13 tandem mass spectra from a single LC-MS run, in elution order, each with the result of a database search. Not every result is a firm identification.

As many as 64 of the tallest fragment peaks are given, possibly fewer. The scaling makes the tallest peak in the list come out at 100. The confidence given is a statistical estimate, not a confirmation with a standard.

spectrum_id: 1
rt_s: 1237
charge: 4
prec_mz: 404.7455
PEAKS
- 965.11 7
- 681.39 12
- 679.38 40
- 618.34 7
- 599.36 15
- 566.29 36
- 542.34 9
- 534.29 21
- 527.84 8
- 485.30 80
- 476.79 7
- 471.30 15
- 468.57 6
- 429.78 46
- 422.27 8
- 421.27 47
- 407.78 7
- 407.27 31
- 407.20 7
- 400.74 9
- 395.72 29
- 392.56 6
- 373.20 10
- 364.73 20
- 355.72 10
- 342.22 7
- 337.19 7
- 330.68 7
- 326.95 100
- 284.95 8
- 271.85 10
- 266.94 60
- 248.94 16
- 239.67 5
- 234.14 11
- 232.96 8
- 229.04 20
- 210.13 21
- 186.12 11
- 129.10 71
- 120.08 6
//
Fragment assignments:
210.13: y4++
234.14: y2
355.72: b6-H2O++
364.73: b6++
392.56: y11+++
421.27: b7++
476.79: b8-NH3++
485.30: b8++
534.29: y5
599.36: b10++
First choice: KRRTVSLQIDGKKS [near certain, 99%]
Mass error: -0.0 ppm

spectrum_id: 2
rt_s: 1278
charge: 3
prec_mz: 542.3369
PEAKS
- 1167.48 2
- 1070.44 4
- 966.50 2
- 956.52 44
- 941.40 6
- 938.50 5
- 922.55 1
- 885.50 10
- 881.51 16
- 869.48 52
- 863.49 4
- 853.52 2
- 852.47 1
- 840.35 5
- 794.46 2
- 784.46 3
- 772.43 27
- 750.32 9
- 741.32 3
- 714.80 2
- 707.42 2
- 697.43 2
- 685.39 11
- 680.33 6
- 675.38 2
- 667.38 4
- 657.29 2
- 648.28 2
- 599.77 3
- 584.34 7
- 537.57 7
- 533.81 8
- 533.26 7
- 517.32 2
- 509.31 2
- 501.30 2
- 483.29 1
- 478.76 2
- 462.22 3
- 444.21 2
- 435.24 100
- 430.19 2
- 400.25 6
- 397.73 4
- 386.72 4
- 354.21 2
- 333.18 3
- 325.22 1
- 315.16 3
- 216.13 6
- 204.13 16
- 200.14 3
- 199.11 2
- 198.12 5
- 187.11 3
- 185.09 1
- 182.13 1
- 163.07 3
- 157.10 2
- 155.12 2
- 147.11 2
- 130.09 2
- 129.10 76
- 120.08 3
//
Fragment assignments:
187.11: y2-NH3
204.13: y2
216.13: y4++
First choice: KRELNRGVIKQVKG [toss-up, 45%]; something else [toss-up, 55%]
Further peaks fit a co-eluting peptide: KADDKETC[Carbamidomethyl]FAEEGK (3+, m/z 543.25): y1 147.11, b2 200.14, b3 315.16, y3 333.18, b4 430.19, y4 462.22, y5 533.26, y6 680.33, y7 840.35, y8 941.40, y9 1070.44

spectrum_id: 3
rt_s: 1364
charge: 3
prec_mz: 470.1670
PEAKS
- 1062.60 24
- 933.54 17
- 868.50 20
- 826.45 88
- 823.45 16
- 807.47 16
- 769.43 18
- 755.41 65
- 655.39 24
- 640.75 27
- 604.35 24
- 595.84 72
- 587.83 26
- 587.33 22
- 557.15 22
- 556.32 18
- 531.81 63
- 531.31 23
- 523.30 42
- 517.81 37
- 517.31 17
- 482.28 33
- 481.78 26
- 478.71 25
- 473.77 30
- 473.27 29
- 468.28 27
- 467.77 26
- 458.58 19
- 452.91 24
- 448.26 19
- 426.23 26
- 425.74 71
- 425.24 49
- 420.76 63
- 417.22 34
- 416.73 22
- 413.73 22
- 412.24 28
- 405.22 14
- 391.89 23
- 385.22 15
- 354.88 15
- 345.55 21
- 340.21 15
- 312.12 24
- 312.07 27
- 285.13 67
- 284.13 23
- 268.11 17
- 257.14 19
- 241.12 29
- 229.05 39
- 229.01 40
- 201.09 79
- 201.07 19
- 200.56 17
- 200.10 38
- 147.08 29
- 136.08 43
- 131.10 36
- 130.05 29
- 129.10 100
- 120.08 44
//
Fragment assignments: -
First choice: unknown

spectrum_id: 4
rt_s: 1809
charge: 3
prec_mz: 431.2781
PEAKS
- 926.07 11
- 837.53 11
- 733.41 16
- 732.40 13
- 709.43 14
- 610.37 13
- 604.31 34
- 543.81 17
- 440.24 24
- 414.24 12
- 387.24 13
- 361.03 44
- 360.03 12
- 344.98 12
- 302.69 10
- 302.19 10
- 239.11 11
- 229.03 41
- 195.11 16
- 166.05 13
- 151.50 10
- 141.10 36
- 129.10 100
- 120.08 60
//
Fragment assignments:
610.37: y5
709.43: y6
837.53: y7
First choice: KNIVKVIRPQP [very likely, 90%]
Mass error: -0.9 ppm

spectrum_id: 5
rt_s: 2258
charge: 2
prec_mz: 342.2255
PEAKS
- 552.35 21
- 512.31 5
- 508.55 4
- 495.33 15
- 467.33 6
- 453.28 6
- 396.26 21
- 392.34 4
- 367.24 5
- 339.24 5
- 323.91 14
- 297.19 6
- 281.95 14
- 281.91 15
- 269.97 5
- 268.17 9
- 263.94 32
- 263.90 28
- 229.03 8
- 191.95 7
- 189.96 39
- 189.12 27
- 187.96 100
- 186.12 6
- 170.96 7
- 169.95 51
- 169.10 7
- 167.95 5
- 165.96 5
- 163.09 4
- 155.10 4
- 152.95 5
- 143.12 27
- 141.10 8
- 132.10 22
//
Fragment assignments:
132.10: y1
169.10: b2-NH3
186.12: b2
189.12: y2
268.17: b6-NH3++
339.24: int KPL
367.24: int PLVG
396.26: b4
467.33: a5
495.33: b5
552.35: b6
First choice: GKPLVGL [likely, 65%]; something else [long shot, 35%]

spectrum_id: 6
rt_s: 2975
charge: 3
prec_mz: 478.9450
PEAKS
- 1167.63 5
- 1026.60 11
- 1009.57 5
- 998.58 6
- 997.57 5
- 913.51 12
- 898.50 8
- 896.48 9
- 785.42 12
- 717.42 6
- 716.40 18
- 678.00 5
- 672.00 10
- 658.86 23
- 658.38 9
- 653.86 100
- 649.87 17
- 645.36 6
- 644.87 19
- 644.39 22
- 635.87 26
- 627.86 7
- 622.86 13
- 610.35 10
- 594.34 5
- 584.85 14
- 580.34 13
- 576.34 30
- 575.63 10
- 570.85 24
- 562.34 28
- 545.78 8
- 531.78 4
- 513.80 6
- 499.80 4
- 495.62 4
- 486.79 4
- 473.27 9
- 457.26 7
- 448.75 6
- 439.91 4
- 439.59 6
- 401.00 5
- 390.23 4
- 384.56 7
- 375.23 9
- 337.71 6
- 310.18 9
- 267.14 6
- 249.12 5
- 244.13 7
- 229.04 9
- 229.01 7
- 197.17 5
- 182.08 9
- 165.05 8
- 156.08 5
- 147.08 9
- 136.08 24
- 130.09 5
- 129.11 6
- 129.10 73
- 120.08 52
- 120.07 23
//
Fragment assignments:
120.07: y1
120.08: immonium F
129.11: immonium R
249.12: y2-H2O
267.14: y2
310.18: y5++
473.27: parent-NH3+++
486.79: b8++
576.34: b10-NH3++
584.85: b10++
610.35: y10++
649.87: b11-NH3++
653.86: y11++
658.38: b11++
716.40: y6
First choice: KSSRFLPRPVFT [near certain, 99%]
Mass error: -0.8 ppm

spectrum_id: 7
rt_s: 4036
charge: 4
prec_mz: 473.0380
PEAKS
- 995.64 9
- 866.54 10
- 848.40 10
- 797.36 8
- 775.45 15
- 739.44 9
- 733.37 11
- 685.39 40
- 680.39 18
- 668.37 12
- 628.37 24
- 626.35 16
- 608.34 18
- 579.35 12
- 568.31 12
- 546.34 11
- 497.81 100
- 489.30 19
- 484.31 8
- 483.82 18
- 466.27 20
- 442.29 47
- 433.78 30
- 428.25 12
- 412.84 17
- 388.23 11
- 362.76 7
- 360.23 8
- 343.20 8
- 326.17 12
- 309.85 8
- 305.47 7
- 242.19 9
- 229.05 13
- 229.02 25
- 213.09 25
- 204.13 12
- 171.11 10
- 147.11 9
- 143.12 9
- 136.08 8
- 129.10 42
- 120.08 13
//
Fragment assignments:
120.08: b2-H2O++
326.17: int LPD
343.20: y6++
360.23: y3
433.78: b7++
489.30: b8-NH3++
497.81: b8++
546.34: b9++
568.31: int PDLKN
685.39: y6
First choice: KQLRLINQPLPDLKNV [very likely, 90%]
Mass error: -1.5 ppm
Further peaks fit a co-eluting peptide: KDIAPTLTLYVGK (3+, m/z 473.61): y1 147.11, y2 204.13, b4 428.25, y4 466.27, y5 579.35, b6 626.35, y6 680.39

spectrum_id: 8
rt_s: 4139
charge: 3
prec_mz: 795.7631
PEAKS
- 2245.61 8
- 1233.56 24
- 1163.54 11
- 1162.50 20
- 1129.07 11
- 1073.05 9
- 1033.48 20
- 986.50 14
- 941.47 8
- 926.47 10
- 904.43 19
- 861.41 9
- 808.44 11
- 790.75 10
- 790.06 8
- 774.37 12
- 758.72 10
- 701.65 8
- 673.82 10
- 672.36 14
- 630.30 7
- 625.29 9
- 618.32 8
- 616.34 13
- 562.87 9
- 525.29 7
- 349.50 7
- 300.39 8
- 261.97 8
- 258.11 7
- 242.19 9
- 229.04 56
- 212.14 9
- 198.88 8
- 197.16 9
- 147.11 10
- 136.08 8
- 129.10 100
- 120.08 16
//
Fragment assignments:
129.10: y1-H2O
147.11: y1
242.19: b2
616.34: y5
904.43: y7
1033.48: y8
1129.07: y19++
1162.50: y9
1233.56: y10
First choice: KLLIQKLTDVAEEC[Carbamidomethyl]QNNQLK [very likely, 90%]
Mass error: -2.5 ppm

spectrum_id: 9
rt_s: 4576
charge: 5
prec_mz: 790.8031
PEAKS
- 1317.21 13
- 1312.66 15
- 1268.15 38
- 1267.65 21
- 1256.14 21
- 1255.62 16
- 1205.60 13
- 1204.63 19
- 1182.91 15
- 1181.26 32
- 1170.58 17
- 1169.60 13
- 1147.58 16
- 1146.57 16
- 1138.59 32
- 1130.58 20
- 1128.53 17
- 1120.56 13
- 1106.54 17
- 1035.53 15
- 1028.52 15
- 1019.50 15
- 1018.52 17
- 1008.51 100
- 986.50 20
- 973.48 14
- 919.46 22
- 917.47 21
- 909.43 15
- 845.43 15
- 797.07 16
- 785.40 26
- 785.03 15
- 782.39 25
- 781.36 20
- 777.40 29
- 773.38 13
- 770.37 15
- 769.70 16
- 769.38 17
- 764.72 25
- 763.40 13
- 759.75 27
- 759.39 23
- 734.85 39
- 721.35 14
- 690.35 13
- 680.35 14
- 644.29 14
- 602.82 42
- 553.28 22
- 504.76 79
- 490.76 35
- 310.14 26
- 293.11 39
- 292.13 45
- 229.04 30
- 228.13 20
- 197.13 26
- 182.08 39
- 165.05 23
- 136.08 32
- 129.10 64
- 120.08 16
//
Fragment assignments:
136.08: immonium Y
182.08: y1
292.13: y2-H2O
293.11: y2-NH3
310.14: y2
504.76: b9++
553.28: b10++
602.82: b11++
769.38: y12-NH3++
782.39: y20+++
1008.51: b9
1181.26: b31+++
1204.63: b11
1255.62: b23++
First choice: KVHKEDDGVPVIC[Carbamidomethyl]QVEHPAVTGNLQTQRYLEVQY [very likely, 90%]
Mass error: -0.0 ppm

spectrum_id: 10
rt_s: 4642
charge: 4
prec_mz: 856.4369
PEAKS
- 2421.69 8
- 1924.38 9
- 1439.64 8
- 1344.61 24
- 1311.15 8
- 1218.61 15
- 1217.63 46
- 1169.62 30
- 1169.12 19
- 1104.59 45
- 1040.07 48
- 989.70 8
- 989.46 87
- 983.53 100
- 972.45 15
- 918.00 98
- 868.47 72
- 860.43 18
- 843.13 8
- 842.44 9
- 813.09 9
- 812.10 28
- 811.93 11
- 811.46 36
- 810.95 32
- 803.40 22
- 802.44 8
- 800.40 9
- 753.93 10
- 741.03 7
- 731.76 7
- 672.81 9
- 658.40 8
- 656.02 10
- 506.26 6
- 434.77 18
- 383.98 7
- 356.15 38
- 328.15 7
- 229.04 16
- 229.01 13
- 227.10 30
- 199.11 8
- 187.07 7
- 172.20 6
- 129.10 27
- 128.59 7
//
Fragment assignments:
187.07: int GE
199.11: int EP-CO
227.10: int EP
356.15: int EPE
434.77: y7++
656.02: y16+++
658.40: y5
672.81: b12++
753.93: y12++
802.44: y13-NH3++
803.40: b7
810.95: y13++
811.46: y13++ iso1
812.10: y20+++
860.43: b8
868.47: y14++
918.00: y15++
972.45: b9-NH3
983.53: y16++
989.46: b9
1040.07: y17++
1104.59: y18++
1169.12: y19++
1169.62: y19++ iso1
1217.63: y20++
1344.61: b12
First choice: KLNFNGEGEPEELMVDNWRPAQPLKNRQI [very likely, 90%]
Mass error: -0.5 ppm

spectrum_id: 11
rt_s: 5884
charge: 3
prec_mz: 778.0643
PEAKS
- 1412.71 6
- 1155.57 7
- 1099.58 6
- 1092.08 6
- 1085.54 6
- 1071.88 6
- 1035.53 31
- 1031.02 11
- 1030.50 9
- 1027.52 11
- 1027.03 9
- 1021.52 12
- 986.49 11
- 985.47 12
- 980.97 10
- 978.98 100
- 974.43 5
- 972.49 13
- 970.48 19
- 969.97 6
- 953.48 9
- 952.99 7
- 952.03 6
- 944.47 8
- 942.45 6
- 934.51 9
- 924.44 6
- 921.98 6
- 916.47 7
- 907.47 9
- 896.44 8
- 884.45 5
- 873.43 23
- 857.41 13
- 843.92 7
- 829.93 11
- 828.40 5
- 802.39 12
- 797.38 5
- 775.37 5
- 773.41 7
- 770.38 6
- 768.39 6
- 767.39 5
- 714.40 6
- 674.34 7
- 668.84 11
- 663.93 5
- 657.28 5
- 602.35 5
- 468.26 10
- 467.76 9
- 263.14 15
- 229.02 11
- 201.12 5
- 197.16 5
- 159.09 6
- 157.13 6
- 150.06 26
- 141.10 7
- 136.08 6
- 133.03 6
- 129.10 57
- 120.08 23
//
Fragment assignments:
150.06: y1
263.14: y2
674.34: b6
802.39: b7
829.93: y15++
873.43: b8
969.97: b18-H2O++
970.48: b18-NH3++
972.49: b9
978.98: b18++
1035.53: b19++
First choice: KSSEIEQAVQSLDRNGVDLLM [very likely, 90%]
Mass error: -1.3 ppm

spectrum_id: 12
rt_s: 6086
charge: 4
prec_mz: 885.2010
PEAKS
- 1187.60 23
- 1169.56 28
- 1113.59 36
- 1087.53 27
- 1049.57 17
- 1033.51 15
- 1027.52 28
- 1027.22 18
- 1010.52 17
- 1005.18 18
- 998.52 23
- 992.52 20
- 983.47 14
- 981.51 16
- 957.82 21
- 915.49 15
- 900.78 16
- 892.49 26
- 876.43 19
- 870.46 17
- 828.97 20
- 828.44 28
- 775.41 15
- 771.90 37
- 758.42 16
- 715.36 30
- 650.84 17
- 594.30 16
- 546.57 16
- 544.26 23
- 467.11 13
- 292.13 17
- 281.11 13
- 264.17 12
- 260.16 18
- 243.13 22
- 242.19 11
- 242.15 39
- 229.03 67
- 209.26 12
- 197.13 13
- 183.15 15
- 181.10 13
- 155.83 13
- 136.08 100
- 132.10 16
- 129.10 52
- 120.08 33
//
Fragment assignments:
132.10: y1
136.08: immonium Y
242.15: y2-H2O
243.13: y2-NH3
260.16: y2
594.30: b10++
650.84: b11++
715.36: b12++
771.90: b13++
828.44: b14++
870.46: b7
892.49: b15++
992.52: b17++
1113.59: b19++
1169.56: b10-H2O
1187.60: b10
First choice: KERVDELTTDLEILKAEIEEKGSDGAASSYQL [very likely, 90%]
Mass error: +0.4 ppm

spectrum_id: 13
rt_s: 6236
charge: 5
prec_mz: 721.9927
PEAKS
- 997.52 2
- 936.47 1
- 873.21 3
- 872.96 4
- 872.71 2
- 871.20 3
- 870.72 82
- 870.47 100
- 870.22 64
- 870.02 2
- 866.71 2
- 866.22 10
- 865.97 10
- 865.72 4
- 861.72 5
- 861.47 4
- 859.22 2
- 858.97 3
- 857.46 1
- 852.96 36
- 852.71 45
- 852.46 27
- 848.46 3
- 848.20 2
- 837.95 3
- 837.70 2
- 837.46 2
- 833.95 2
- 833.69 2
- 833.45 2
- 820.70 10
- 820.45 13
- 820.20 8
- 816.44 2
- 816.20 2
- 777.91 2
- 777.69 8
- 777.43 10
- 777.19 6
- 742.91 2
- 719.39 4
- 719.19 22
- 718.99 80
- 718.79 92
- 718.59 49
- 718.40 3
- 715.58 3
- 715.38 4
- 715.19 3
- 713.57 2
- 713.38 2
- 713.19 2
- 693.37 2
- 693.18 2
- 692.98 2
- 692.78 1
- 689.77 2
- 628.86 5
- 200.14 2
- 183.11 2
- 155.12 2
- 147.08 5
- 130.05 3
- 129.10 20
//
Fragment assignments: -
First choice: none found

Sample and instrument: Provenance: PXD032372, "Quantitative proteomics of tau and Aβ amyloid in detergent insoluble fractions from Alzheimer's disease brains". The material is from Homo sapiens. Sample details: material: frontal cortex; clinical group: Alzheimer's disease. The protease here was Lys-N. Instrument and fragmentation method: Orbitrap Eclipse, HCD.